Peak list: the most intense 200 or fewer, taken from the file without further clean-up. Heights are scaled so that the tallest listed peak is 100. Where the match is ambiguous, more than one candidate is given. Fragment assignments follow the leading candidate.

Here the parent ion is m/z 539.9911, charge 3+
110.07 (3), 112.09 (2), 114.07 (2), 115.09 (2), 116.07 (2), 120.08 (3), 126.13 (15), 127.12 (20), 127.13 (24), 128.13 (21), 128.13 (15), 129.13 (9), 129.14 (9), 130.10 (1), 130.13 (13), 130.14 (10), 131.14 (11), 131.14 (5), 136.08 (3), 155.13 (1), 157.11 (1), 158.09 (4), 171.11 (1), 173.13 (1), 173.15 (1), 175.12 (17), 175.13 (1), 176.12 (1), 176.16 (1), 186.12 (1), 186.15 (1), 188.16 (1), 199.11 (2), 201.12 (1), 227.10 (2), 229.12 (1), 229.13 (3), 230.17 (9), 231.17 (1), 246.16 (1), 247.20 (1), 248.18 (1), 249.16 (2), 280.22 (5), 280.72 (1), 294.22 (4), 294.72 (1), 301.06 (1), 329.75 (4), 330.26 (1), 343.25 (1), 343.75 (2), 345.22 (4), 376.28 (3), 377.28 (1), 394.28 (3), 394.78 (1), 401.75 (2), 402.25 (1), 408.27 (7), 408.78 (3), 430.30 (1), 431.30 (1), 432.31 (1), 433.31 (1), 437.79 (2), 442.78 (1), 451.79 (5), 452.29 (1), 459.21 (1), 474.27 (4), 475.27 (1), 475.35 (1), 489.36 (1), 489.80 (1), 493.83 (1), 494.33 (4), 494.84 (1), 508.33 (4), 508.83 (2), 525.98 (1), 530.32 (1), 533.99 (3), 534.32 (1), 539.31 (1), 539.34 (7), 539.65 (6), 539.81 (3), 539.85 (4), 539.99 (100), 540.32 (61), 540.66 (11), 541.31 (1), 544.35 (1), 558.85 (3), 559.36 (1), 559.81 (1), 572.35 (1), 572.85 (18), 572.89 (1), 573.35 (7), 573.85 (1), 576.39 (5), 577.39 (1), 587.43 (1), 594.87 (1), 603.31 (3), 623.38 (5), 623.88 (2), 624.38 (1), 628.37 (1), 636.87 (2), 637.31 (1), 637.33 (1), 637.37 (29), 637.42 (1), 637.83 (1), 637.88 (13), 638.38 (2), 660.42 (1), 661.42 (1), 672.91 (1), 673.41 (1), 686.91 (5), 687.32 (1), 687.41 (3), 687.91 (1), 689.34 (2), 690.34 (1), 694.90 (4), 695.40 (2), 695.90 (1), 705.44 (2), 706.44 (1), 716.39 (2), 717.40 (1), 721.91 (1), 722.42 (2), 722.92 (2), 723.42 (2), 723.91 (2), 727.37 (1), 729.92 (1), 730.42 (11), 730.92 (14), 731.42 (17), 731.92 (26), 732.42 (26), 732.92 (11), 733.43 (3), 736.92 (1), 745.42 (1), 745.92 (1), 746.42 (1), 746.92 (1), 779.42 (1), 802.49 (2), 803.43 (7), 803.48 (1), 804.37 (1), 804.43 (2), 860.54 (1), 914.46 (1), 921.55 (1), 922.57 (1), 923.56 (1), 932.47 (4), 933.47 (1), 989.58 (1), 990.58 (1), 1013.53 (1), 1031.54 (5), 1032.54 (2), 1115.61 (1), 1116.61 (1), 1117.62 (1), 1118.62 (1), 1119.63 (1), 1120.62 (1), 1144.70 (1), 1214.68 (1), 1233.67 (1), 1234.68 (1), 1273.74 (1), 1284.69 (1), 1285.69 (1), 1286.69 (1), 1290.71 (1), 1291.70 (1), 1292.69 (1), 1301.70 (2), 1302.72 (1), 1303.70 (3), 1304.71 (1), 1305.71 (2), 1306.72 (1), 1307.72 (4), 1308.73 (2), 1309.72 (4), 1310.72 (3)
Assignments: y1 at 175.12 | y2 at 246.16 | y3 at 345.22 | y4 at 474.27 | y5 at 603.31 | y6 at 716.39 | y7 at 803.43 | y8 at 932.47 | y9 at 1031.54 | b1 at 587.43 | b1(2+) at 294.22 | b2(2+) at 343.75 | b3(2+) at 408.27 | b4(2+) at 451.79 | b5(2+) at 508.33 | b6 at 1144.70 | b6(2+) at 572.85 | b7 at 1273.74 | b7(2+) at 637.37 | b8(2+) at 686.91 | y1-18 at 157.11 | y1-17 at 158.09 | y2-17 at 229.13 | y8-18 at 914.46 | y9-18 at 1013.53 | b4-18(2+) at 442.78 | b7-18(2+) at 628.37 | precursor-18(3+) at 533.99 | precursor(3+) at 539.99 | internal ESLE at 459.21 | immonium R-17 at 112.09 | tag ion at 230.17 | reporter ion at 126.13 | reporter ion at 127.12 | reporter ion at 127.13 | reporter ion at 128.13 | reporter ion at 128.13 | reporter ion at 129.13 | reporter ion at 129.14 | reporter ion at 130.13 | reporter ion at 130.14 | reporter ion at 131.14 | reporter ion at 131.14 | y1+i at 176.12 | tag ion+i at 231.17 | b1(2+)+i at 294.72 | b3(2+)+i at 408.78 | b4(2+)+i at 452.29 | y4+i at 475.27 | b5(2+)+i at 508.83 | precursor-18(3+)+i at 534.32 | precursor(3+)+i at 540.32 | precursor(3+)+2i at 540.66 | b6(2+)+i at 573.35 | b6(2+)+2i at 573.85 | b7(2+)+i at 637.88 | b7(2+)+2i at 638.38 | b8(2+)+i at 687.41 | b8(2+)+2i at 687.91 | y6+i at 717.40 | y7+i at 804.43 | y8+i at 933.47 | y9+i at 1032.54
Best candidate: [TMT6plex]-K[TMT6plex]VESLEEVAR, 99%
Formula: C65[13C]8H126N16[15N]2O22; Theoretical neutral mass: 1616.9503 Da; Precursor error: +0.7 ppm; Explained intensity: 64%; Backbone bonds with an ion: 9 of 9; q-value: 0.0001; Measured neutral mass: 1616.951 Da; Residues the ladder does not order: none

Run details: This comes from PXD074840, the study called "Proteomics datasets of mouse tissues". The sample was obtained from Mus musculus. Recorded for this sample: strain: C57BL/6N; sex: male and female mixed in TMT set. Cleaved with trypsin. MS/MS on Orbitrap Exploris 240, fragmentation by HCD.